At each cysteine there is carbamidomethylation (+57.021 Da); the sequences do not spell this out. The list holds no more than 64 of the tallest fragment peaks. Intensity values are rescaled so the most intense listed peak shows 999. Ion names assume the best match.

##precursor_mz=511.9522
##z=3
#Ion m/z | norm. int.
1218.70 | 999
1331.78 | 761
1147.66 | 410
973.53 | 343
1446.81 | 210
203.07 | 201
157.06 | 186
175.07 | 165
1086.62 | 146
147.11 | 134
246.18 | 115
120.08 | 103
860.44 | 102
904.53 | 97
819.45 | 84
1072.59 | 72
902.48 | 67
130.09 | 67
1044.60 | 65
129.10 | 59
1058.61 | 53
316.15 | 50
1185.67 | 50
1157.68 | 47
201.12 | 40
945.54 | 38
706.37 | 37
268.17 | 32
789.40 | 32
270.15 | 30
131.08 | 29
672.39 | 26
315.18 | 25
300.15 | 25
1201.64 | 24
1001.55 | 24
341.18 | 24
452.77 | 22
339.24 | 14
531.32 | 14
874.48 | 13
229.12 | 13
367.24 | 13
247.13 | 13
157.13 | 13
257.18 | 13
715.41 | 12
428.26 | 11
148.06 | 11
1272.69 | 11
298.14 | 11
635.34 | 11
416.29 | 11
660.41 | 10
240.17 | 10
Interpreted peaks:
| m/z | ion |
|---|---|
| 120.08 | imm F |
| 129.10 | y1-H2O |
| 130.09 | y1-NH3 |
| 147.11 | y1 |
| 175.07 | a2 |
| 201.12 | int. DL-CO |
| 203.07 | b2 |
| 229.12 | int. DL |
| 246.18 | y2 |
| 257.18 | y5++ |
| 268.17 | int. PGL |
| 298.14 | b3-H2O |
| 300.15 | int. DLA |
| 315.18 | int. ASR |
| 316.15 | b3 |
| 367.24 | int. PGLV |
| 416.29 | y4 |
| 428.26 | int. LASR |
| 452.77 | y8++ |
| 660.41 | y6 |
| 904.53 | y8 |
| 1147.66 | y10 |
| 1218.70 | y11 |
| 1331.78 | y12 |
| 1446.81 | y13 |
First choice: SDLASRPFFPGLVK, almost certain
Chemical formula: C72H112N18O19 | Mass error: -0.2 ppm | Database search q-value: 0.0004 | Stretches of unproven order: S5-R6, P7-F8, G11-L12

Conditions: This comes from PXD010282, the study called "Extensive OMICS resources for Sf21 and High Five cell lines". The study covers Spodoptera frugiperda and Trichoplusia ni. The proteins were cleaved with trypsin. Where isotope peaks gave a fragment's charge, it was converted to its singly charged m/z.